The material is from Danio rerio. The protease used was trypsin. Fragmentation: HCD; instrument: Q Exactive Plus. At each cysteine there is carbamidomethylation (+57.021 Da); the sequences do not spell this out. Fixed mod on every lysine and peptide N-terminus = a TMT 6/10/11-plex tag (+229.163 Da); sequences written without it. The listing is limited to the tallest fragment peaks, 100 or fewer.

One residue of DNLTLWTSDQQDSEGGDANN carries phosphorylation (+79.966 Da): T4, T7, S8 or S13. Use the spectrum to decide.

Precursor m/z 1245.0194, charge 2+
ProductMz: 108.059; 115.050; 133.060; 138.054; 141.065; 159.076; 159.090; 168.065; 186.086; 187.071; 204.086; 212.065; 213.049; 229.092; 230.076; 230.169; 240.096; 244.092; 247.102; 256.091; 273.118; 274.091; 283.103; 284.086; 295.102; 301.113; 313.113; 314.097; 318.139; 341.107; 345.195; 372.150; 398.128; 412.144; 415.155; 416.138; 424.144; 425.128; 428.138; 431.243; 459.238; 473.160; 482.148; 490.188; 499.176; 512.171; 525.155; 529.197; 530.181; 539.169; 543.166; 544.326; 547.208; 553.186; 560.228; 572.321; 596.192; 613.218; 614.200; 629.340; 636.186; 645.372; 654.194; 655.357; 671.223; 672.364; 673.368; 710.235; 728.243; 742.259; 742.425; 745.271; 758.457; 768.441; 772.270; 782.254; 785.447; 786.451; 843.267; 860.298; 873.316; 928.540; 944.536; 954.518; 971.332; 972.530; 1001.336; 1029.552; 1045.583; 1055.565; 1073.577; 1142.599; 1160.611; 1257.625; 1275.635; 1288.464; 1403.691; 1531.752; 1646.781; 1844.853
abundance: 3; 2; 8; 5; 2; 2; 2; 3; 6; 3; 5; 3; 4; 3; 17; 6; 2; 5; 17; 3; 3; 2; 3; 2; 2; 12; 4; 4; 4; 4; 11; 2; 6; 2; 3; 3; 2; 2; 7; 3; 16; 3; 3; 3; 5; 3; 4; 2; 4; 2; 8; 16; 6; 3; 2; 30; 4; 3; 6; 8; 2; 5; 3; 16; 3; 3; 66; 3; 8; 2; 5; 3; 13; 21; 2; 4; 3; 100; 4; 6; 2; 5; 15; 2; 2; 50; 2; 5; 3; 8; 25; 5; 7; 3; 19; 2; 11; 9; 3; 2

Modification site S13, peptide DNLTLWTSDQQDS(ph)EGGDANN. A fit to b(9) at 1275.635, b(10) at 1403.691 and b(11) at 1531.752 is obtained with S13 and not with S8. Evidence: b(7) at 1073.577, b(9) at 1275.635 and b(10) at 1403.691. Fits S13. Does not fit T7. S13, not T4, is consistent with b(4) at 673.368, b(5) at 786.451 and b(6) at 972.530.

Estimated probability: 99%
Identified fragments: 115.050 is y(1)-H2O; 133.060 is y(1); 159.076 is internal EG-CO; 159.090 is imm W; 186.086 is internal AN; 187.071 is internal EG; 229.092 is y(2)-H2O; 230.076 is y(2)-NH3; 230.169 is tag ion; 244.092 is internal DQ; 247.102 is y(2); 301.113 is y(3)-NH3; 318.139 is y(3); 345.195 is b(1); 372.150 is internal DQQ; 415.155 is y(4)-H2O; 416.138 is y(4)-NH3; 431.243 is a(2); 459.238 is b(2); 473.160 is y(5)-NH3; 490.188 is y(5); 529.197 is y(6)-H2O; 530.181 is y(6)-NH3; 544.326 is a(3); 547.208 is y(6); 572.321 is b(3); 645.372 is a(4); 655.357 is b(4)-H2O; 673.368 is b(4); 745.271 is y(8)-H3PO4; 758.457 is a(5); 768.441 is b(5)-H2O; 786.451 is b(5); 860.298 is y(9)-H3PO4; 944.536 is a(6); 954.518 is b(6)-H2O; 972.530 is b(6); 1045.583 is a(7); 1055.565 is b(7)-H2O; 1073.577 is b(7); 1142.599 is b(8)-H2O; 1160.611 is b(8); 1257.625 is b(9)-H2O; 1275.635 is b(9); 1403.691 is b(10); 1531.752 is b(11); 1646.781 is b(12); 1844.853 is b(14)-H3PO4